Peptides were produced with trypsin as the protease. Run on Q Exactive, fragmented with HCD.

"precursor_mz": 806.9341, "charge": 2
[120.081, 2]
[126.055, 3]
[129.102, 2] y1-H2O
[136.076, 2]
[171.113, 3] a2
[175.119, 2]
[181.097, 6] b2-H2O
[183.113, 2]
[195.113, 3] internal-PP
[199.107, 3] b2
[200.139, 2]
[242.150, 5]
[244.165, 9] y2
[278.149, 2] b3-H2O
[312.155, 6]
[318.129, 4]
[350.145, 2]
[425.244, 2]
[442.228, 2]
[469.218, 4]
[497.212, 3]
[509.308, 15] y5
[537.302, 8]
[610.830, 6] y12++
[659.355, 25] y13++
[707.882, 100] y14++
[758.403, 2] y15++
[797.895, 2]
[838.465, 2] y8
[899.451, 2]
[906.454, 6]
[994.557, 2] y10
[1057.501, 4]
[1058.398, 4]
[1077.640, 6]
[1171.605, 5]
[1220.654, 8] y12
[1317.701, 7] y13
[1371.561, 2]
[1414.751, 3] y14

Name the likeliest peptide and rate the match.
* PTPPPEGVSLEPPAPK [secure, 99%]

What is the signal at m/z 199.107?
Identity of m/z 199.107: b2 - the first 2 residues (PT), charge 1+.